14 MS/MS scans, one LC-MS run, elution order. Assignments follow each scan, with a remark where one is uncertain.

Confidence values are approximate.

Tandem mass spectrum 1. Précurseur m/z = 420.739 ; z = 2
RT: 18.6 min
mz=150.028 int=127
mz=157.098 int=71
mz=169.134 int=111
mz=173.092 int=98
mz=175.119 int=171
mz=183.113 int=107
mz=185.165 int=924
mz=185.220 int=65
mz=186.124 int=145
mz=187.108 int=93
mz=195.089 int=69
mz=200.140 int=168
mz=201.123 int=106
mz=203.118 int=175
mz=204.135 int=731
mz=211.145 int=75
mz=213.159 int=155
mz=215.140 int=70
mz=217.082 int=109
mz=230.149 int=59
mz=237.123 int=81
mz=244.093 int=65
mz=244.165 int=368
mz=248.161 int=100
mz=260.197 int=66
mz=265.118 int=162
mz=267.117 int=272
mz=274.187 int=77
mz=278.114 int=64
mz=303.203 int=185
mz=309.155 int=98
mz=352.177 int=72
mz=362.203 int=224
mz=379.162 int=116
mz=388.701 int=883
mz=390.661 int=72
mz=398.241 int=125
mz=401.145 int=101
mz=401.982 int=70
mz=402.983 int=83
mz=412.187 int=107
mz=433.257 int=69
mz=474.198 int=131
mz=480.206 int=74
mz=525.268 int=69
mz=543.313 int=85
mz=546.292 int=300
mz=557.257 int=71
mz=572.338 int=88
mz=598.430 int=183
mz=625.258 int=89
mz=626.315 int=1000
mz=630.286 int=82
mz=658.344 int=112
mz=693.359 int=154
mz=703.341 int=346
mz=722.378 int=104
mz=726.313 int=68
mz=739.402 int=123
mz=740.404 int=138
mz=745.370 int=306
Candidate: unidentified

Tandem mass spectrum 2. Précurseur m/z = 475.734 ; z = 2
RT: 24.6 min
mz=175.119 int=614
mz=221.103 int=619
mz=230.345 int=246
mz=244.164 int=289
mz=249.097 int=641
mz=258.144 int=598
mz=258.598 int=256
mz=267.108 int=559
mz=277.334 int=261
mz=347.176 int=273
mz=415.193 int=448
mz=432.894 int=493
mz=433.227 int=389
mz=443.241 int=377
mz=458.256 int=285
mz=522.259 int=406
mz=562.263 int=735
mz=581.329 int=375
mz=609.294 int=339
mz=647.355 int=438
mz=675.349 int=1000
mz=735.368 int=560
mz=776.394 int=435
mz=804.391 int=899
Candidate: unassigned

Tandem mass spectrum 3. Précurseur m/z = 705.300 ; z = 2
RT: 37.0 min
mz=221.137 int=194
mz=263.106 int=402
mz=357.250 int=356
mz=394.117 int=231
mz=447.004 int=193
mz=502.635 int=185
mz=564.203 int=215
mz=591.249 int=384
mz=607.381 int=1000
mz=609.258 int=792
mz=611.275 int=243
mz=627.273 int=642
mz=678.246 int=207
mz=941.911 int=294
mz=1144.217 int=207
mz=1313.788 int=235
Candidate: no peptide assigned

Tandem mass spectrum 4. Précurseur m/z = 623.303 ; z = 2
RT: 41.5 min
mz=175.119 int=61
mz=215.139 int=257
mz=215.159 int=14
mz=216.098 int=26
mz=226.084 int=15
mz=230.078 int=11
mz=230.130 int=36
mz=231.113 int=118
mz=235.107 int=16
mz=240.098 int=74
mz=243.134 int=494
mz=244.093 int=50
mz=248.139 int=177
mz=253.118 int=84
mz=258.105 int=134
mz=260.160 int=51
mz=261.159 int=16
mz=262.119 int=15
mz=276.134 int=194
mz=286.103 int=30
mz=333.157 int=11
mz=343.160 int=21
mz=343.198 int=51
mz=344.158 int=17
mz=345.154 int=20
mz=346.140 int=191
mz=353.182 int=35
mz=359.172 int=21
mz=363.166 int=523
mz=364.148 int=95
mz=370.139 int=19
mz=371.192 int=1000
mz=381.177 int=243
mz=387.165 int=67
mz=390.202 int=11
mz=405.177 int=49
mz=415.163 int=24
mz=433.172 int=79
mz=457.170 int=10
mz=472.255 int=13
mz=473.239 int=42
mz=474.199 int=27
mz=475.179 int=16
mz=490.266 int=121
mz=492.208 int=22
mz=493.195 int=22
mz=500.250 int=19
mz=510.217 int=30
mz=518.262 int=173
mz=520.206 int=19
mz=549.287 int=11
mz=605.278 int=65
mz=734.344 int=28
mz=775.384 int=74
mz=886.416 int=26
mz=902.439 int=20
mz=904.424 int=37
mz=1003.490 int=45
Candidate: unidentified

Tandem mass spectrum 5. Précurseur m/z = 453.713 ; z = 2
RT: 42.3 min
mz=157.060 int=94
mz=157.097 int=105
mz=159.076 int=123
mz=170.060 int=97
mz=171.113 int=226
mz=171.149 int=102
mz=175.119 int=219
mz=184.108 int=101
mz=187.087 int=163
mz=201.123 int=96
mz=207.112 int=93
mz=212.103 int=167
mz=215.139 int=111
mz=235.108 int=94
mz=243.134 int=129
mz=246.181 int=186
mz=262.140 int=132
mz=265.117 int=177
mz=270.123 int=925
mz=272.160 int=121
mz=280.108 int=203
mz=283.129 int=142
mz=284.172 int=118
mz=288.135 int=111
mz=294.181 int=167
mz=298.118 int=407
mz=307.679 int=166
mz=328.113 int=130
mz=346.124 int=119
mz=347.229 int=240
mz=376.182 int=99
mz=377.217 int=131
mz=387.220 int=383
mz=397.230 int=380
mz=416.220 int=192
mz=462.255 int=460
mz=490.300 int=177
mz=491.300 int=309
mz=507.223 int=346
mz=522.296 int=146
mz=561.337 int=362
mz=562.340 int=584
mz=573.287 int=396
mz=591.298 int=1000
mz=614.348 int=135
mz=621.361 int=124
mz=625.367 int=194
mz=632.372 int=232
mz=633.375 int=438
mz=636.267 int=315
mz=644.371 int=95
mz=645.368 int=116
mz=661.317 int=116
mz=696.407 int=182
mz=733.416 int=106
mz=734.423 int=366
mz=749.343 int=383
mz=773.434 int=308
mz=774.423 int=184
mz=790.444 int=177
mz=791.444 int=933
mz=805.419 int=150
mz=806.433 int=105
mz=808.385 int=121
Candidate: EWEDTVK
Match confidence: moderate
Alternative assignments: none found
Interpreted peaks: y(2) (246.181); a(2) (288.135); b(2)-H2O (298.118); y(3) (347.229); y(4) (462.255); y(5)-H2O (573.287); y(5) (591.298)
Probable second peptide in the scan: IGTAALTTR, charge 2, m/z 452.27; its peaks: b(2) (171.113); y(1) (175.119); b(3) (272.160); y(3) (377.217); y(4) (490.300); y(5) (561.337); y(6) (632.372); y(7) (733.416); y(8) (790.444)

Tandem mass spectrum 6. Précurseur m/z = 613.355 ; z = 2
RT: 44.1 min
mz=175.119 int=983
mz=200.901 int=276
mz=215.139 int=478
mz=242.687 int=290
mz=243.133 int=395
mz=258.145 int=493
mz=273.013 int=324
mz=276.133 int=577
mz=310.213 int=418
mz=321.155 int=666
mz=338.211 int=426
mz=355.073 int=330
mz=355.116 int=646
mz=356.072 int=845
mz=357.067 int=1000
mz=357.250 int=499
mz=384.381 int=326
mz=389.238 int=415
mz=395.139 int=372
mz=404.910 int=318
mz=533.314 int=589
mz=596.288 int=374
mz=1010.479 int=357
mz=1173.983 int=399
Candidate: no confident match

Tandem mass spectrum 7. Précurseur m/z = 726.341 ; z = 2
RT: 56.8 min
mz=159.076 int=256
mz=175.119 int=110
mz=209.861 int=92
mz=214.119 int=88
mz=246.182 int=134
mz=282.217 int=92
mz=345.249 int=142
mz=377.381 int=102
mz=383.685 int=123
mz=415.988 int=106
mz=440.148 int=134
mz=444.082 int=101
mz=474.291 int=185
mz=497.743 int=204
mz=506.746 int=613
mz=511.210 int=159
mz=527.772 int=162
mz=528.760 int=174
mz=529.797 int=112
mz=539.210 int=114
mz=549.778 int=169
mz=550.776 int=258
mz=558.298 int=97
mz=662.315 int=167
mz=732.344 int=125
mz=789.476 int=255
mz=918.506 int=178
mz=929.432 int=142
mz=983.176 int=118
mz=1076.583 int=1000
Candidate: no peptide assigned

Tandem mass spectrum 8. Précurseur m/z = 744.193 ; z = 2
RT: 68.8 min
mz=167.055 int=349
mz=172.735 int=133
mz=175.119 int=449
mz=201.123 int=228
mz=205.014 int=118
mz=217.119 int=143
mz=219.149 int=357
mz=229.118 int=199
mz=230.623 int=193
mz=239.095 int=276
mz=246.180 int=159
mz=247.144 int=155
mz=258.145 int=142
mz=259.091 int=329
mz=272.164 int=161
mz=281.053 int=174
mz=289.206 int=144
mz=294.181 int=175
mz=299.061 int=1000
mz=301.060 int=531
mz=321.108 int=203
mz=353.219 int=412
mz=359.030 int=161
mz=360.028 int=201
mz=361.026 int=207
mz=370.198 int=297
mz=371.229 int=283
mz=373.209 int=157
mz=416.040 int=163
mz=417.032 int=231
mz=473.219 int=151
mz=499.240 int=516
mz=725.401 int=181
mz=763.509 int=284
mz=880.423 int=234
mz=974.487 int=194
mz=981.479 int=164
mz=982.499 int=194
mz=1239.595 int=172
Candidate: no reliable match

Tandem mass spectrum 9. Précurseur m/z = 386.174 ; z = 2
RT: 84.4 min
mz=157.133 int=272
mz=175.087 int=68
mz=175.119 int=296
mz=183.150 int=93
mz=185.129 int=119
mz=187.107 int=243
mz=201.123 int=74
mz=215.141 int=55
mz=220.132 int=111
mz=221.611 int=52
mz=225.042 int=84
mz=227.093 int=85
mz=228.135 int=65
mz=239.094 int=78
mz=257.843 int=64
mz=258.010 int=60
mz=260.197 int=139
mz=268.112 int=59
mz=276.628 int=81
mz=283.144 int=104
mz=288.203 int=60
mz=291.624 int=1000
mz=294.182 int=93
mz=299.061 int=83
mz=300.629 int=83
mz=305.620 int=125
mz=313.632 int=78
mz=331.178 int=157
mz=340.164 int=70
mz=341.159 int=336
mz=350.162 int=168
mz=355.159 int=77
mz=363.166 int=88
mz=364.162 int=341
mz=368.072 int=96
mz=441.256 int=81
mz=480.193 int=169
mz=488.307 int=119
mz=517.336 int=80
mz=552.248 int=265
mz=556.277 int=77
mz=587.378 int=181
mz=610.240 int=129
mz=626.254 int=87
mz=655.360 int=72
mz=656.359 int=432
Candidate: none found

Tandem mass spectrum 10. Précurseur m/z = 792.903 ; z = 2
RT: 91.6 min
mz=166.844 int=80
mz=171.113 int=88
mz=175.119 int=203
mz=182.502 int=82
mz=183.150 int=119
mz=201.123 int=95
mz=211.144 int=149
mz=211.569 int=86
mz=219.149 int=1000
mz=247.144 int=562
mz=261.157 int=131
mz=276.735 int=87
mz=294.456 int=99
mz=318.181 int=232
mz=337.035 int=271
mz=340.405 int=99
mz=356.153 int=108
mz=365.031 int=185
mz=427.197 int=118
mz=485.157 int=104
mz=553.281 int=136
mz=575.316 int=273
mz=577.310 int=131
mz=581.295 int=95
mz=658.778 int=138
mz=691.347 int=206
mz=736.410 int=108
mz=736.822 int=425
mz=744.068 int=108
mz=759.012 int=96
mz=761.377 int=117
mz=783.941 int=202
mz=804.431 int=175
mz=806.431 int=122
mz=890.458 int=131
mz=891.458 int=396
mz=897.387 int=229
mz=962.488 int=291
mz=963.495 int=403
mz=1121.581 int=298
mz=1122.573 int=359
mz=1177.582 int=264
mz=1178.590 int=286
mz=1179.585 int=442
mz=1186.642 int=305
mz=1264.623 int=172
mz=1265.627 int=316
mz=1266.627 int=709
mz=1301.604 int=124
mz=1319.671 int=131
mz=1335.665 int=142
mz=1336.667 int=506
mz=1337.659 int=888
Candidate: no confident match

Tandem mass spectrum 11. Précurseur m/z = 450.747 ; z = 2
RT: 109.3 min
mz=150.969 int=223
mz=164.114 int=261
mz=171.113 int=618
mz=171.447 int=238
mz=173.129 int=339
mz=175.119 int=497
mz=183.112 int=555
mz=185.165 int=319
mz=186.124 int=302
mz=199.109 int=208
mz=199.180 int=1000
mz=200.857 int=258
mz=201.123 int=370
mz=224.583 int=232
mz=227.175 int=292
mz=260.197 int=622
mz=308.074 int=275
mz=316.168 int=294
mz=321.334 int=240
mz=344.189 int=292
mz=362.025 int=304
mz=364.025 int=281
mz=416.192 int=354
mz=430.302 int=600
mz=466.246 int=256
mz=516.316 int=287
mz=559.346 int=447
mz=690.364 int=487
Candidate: (-17.03)-QVMEGIIK
Match confidence: moderate
Alternative assignments: none found
Interpreted peaks: a(2) (183.112); y(2) (260.197); y(4) (430.302); y(5) (559.346)

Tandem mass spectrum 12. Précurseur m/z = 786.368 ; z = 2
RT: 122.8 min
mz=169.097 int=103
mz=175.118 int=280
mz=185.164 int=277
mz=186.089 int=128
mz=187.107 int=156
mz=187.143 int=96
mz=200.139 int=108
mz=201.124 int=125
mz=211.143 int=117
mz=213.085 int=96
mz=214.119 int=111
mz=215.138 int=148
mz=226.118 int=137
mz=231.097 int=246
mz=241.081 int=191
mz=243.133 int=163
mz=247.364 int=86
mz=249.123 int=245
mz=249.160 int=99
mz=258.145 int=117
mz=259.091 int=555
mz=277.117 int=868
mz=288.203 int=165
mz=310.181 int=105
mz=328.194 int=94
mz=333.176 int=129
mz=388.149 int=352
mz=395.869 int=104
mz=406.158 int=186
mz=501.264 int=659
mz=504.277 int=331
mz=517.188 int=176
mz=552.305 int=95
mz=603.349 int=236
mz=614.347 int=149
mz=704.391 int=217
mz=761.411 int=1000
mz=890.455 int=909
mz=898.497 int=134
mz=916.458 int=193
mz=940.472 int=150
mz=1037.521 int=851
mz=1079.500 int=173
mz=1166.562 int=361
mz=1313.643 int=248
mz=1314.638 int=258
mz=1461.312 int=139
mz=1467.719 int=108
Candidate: unknown

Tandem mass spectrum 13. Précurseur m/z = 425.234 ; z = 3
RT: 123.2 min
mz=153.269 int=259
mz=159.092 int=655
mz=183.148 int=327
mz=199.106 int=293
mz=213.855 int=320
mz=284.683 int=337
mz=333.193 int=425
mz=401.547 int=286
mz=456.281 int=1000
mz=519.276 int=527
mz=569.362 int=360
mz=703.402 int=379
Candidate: KIVDLGEWWK
Match confidence: moderate
Alternative assignments: none found
Interpreted peaks: immonium W (159.092); y(2) (333.193); b(4) (456.281); y(3) (519.276); b(5) (569.362)

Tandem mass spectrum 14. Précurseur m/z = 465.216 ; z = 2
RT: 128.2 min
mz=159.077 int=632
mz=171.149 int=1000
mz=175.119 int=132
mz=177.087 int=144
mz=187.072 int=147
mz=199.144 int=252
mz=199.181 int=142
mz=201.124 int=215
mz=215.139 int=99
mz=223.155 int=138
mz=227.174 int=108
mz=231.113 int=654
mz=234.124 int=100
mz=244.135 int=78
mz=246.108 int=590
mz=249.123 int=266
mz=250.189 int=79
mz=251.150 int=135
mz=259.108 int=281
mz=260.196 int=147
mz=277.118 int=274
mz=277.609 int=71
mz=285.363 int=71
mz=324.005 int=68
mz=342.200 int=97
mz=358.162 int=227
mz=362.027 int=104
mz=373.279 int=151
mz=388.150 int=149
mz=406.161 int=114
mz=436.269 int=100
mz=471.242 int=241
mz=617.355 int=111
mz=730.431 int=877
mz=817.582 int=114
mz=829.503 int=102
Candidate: EFEFLSGT
Match confidence: weak
Alternative assignments: none found
Interpreted peaks: y(2)-H2O (159.077); y(2) (177.087); y(3)-H2O (246.108); a(2) (249.123); b(2)-H2O (259.108); b(2) (277.118); b(3)-H2O (388.150); b(3) (406.161)

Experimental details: Sample origin: Aquifex aeolicus. Sample details: strain: VF5; material: cells; medium: SME mineral medium with thiosulfate under H2/CO2; time: late exponential phase; extract: total protein extract (5% SDS), S-Trap digestion. Enzyme used for proteolysis: trypsin. Acquisition: HCD on Q Exactive.